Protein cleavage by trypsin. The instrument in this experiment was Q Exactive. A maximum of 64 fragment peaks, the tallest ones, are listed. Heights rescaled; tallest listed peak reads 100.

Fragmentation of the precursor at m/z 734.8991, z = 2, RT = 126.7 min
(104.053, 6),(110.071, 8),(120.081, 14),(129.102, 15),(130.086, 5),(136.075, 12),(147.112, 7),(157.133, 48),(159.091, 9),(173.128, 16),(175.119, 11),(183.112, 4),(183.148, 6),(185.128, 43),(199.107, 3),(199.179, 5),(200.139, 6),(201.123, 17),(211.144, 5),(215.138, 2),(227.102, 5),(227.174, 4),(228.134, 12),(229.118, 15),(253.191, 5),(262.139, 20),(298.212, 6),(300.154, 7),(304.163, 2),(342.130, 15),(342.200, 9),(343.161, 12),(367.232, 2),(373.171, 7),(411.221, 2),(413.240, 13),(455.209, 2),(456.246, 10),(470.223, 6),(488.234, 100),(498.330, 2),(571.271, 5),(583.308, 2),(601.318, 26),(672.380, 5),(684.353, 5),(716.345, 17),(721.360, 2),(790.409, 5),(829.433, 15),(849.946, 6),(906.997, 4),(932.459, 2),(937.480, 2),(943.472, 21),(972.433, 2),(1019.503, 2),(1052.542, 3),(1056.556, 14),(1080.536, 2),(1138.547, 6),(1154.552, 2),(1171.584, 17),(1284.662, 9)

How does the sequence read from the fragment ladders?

The precursor m/z of 734.8991 at charge 2+ translates to a neutral mass of 1467.784 Da.

In the y series, reading runs from the C-terminus and begins at water plus a proton (19.018):
y1 147.112: +128.094 = K
y2 262.139: +115.027 = D
y4 488.234: +226.095 = a gap, perhaps E + P
y5 601.318: +113.084 = L/I
y6 716.345: +115.027 = D
y7 829.433: +113.088 = L/I
y8 943.472: +114.039 = N
y9 1056.556: +113.084 = L/I
y10 1171.584: +115.028 = D
y11 1284.662: +113.078 = L/I
Last y ion to MH+: 184.13 = a gap, perhaps A + L/I

b ladder, read from the N-terminal end, beginning with a proton (1.007):
b2 185.128: +184.121 = a gap, perhaps A + L/I
b3 298.212: +113.084 = L/I
b4 413.240: +115.028 = D

Sequence with mass gaps: <gap 184.121>LDLNLDL<gap 226.095>DK. L is written for L/I.

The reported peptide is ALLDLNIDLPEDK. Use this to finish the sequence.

- AL: calculated 184.121, observed 184.121
- PE: calculated 226.095, observed 226.095
The whole peptide comes to 1467.782 Da, against 1467.784 measured.

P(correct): 0.99
Fragment matches: 129.102 y1-H2O, 130.086 y1-NH3, 147.112 y1, 157.133 a2, 183.148 int(LP-CO), 185.128 b2, 199.107 int(PE-CO), 199.179 int(LL-CO), 200.139 int(LN-CO), 201.123 int(LD-CO), 211.144 int(LP), 227.102 int(PE), 227.174 int(LL), 228.134 int(LN), 229.118 int(LD), 262.139 y2, 298.212 b3, 342.130 int(PED), 342.200 int(LLD), 343.161 int(DLN), 373.171 y3-H2O, 413.240 b4, 456.246 int(LDLN), 470.223 y4-H2O, 488.234 y4, 583.308 y5-H2O, 601.318 y5, 716.345 y6, 829.433 y7, 943.472 y8, 1056.556 y9, 1154.552 y10-NH3, 1171.584 y10, 1284.662 y11